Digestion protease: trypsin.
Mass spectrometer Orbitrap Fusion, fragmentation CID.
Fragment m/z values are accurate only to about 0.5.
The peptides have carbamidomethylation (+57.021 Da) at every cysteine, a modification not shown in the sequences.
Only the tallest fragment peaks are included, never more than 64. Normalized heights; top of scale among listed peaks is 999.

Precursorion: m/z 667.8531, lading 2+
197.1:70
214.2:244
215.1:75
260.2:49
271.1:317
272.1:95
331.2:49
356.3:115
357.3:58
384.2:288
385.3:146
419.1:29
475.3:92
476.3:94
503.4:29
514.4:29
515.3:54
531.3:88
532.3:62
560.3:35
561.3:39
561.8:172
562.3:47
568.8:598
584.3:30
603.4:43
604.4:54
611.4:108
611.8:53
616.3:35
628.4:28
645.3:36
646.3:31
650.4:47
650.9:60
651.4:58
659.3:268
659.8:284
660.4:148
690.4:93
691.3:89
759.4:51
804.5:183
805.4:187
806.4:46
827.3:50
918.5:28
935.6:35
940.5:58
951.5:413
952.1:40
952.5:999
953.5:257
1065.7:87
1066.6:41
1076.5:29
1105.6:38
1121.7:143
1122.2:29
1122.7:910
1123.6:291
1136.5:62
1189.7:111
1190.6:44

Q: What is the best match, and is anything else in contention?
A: NVGIFNSQGSALK, probability 99%

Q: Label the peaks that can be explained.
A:
mz,ion
197.1,b2-NH3
214.2,b2
260.2,y2
271.1,b3
331.2,y3
356.3,a4
384.2,b4
475.3,y5
476.3,y9++
503.4,a5
514.4,b5-NH3
531.3,b5
561.3,y11++
603.4,y6
628.4,b6-NH3
645.3,b6
659.8,precursor-NH3++
690.4,y7
804.5,y8
951.5,y9
1121.7,y11

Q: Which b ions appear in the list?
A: b2, b3, b4, b5 and b6.

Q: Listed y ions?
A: y2, y3, y5, y6, y7, y8, y9 and y11.